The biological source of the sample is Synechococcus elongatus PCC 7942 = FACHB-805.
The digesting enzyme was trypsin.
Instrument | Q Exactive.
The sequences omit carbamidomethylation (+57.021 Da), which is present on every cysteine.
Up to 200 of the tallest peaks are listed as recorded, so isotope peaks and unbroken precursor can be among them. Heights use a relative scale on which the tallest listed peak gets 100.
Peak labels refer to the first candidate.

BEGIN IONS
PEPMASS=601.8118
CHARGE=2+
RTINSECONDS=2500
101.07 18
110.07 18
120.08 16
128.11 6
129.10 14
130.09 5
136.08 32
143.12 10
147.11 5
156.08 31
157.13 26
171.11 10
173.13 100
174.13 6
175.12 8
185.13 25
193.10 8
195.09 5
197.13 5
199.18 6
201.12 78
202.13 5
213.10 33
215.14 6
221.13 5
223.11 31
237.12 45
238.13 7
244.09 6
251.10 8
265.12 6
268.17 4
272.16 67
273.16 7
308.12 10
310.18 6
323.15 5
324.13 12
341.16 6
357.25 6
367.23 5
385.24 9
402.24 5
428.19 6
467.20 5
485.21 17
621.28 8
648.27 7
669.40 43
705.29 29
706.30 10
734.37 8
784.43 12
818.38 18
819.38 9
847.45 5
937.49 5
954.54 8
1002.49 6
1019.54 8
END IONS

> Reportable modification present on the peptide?
No, none.

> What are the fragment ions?
y1 (156.08) | y2 (213.10) | y3 (341.16) | y4 (428.19) | y5 (485.21) | y6 (648.27) | y7 (705.29) | y8 (818.38) | y10 (1002.49) | b2 (201.12) | b3 (272.16) | b4 (385.24) | y2-H2O (195.09) | y3-H2O (323.15) | y3-NH3 (324.13) | y5-H2O (467.20) | b4-H2O (367.23) | a2 (173.13) | a4 (357.25) | internal-VA-CO (143.12) | internal-AI-CO (157.13) | internal-VA (171.11) | internal-AI (185.13) | internal-YGS (308.12) | immonium Q (101.07) | immonium H (110.07) | immonium Y (136.08) | a2 M+1 (174.13) | b2 M+1 (202.13) | b3 M+1 (273.16) | y7 M+1 (706.30) | y8 M+1 (819.38)

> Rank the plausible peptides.
TVAIIGYGSQGH
Estimated confidence: 99%
Close rivals: -

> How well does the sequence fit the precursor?
Theory gives m/z 601.8118; the error is then -0.1 ppm.

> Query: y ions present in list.
y1, y2, y3, y4, y5, y6, y7, y8 and y10.